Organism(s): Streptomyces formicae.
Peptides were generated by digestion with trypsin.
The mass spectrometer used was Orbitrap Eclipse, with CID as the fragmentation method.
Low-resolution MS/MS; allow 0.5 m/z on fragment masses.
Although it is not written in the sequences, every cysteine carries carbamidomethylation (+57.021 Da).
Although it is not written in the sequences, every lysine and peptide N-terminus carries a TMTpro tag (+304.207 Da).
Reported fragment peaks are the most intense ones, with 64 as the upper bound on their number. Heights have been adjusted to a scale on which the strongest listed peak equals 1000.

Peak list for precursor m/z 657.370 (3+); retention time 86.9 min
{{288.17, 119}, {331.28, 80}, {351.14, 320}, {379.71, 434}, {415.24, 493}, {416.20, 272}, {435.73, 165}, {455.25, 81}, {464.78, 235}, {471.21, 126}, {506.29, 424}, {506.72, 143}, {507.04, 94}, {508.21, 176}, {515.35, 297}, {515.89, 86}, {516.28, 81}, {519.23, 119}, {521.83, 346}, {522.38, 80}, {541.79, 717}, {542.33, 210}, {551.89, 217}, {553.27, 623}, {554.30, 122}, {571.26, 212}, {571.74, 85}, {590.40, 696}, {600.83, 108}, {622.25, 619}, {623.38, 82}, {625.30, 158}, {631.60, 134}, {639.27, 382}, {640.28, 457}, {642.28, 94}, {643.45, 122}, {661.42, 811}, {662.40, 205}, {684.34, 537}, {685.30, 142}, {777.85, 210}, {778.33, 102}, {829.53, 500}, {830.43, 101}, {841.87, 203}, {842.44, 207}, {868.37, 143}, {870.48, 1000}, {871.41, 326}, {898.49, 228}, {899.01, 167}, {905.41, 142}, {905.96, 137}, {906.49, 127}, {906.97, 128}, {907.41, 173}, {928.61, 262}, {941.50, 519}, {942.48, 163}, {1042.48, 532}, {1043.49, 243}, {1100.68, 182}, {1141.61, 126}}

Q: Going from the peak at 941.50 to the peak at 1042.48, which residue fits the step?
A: The observed gap, 100.98, agrees with the residue mass of threonine (T), 101.05.

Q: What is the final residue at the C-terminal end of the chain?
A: It is arginine (R).

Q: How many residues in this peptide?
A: The peptide is 15 residues long.

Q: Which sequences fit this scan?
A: TLAAPAVTAWMHQLR
Estimated confidence: 99%
Other candidates: none

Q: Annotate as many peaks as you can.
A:
y2: 288.17
y6^2: 435.73
b7^2: 464.78
y7^2: 471.21
b8-H2O^2: 506.29
b8^2: 515.35
y8^2: 521.83
b9-H2O^2: 541.79
y4: 553.27
y4 iso1: 554.30
y9^2: 571.26
b3: 590.40
b4-H2O: 643.45
b4: 661.42
b4 iso1: 662.40
y5: 684.34
y5 iso1: 685.30
b12^2: 777.85
b6: 829.53
b6 iso1: 830.43
b13^2: 842.44
y6: 870.48
y6 iso1: 871.41
b14^2: 898.49
b7: 928.61
y7: 941.50
y7 iso1: 942.48
y8: 1042.48
y8 iso1: 1043.49
b9: 1100.68
y9: 1141.61

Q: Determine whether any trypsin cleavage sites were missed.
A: Count: 0.